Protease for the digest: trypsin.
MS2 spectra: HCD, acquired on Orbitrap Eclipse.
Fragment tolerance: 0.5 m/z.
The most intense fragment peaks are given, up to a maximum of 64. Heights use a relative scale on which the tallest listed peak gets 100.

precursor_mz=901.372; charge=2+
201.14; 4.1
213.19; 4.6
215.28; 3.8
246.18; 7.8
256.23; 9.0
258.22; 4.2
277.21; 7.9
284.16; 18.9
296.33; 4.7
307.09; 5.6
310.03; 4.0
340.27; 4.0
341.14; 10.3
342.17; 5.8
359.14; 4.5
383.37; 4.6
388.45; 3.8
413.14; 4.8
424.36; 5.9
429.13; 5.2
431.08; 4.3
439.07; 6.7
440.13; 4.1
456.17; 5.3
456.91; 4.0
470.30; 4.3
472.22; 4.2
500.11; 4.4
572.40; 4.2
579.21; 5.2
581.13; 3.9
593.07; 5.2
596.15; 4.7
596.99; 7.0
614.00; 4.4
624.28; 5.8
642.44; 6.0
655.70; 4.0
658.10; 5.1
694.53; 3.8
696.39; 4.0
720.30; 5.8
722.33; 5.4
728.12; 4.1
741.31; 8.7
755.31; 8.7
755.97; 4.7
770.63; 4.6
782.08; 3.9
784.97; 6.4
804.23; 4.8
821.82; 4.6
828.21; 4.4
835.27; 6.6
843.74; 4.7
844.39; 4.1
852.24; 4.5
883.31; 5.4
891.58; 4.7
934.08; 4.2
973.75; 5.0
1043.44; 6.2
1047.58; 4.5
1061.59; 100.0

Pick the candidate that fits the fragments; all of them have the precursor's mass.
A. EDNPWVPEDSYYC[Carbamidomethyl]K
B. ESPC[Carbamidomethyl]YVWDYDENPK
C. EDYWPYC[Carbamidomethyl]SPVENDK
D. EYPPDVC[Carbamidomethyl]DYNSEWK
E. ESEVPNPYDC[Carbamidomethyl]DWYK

Option A.

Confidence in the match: 0.99
Annotated peaks: 307.09 is y2; 341.14 is b3-H2O; 359.14 is b3; 439.07 is b4-NH3; 456.17 is b4; 470.30 is y3; 624.28 is b5-H2O; 720.30 is y5; 741.31 is b6; 835.27 is y6; 1043.44 is y8-H2O; 1061.59 is y8